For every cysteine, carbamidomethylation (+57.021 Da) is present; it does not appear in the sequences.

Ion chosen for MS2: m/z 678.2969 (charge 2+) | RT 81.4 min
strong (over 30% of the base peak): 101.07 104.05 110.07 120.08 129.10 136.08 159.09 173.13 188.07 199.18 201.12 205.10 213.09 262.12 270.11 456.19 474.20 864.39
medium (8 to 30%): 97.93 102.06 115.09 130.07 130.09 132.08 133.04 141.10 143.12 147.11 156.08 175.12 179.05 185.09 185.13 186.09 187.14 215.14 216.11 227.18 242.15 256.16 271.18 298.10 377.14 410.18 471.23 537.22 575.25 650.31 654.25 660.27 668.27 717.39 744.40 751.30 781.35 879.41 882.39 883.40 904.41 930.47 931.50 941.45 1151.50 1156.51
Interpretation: LPHCAAMTPDGW
Certainty: 0.99
Theoretical neutral mass: 1354.5798 Da; Explained intensity: 38%; Backbone bonds with an ion: 6 of 11; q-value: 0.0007; Source protein: Tight junction protein ZO-1 (NEMVEDRAFT_v1g242549, A7S398); Position in protein: 892-903; Species: Nematostella vectensis; Precursor neutral mass: 1354.579 Da; Stretches of unproven order: L1-A6
Annotated peaks: 474.20 = y4, 205.10 = y1, 159.09 = imm. W, 262.12 = y2, 110.07 = imm. H, 456.19 = y4-H2O, 270.11 = internal PDG, 864.39 = b8-H2O, 104.05 = imm. M, 781.35 = b7, 882.39 = b8, 133.04 = imm. C(cam), 575.25 = y5, 650.31 = b6, 537.22 = internal PHCAA, 377.14 = y3, 1151.50 = b11, 668.27 = internal PHCAAM

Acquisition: The biological material was derived from Nematostella vectensis. The sample was digested using trypsin. The measurements used Q Exactive as the mass spectrometer and HCD for fragmentation.